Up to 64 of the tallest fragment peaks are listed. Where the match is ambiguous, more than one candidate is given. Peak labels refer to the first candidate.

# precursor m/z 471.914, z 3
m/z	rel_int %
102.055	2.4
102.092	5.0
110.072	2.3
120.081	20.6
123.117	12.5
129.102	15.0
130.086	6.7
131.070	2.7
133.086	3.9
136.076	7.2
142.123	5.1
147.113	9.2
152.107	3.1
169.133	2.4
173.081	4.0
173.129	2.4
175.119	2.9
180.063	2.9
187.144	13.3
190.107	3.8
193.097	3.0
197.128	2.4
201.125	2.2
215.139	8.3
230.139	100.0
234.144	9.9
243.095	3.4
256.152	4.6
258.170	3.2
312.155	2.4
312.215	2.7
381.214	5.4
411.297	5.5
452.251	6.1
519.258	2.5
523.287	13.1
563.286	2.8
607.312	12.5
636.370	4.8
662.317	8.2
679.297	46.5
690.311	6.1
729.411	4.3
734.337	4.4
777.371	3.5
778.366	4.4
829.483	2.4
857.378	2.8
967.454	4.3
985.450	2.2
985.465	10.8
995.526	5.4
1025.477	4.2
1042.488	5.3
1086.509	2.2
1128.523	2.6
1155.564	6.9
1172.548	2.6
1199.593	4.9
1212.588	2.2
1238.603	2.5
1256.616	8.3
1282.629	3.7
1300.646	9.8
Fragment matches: 147.11 [y1]; 234.14 [y2]; 381.21 [y3]; 452.25 [y4]; 523.29 [y5]; 636.37 [y6]; 985.47 [y9]; 1086.51 [y10]; 1199.59 [y11]; 1300.65 [y12]; 215.14 [b2]; 679.30 [b6]; 778.37 [b7]; 129.10 [y1-H2O]; 130.09 [y1-NH3]; 967.45 [y9-H2O]; 1282.63 [y12-H2O]; 197.13 [b2-H2O]; 187.14 [a2]; 120.08 [immonium F]
Rank 1: LTLTPDVIAAFSK plus a calcium ion in place of two protons (+37.947 Da), site not determined [90%]
Protein's organism: Danio rerio; Precursor neutral mass: 1412.720 Da

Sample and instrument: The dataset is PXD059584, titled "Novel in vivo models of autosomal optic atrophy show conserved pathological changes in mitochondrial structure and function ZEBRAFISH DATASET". Taxon: Danio rerio. Recorded for this sample: material: larval heads. Protein cleavage by trypsin. Instrument = Q Exactive. Fragment m/z values are singly charged equivalents where a charge could be assigned, and as recorded otherwise.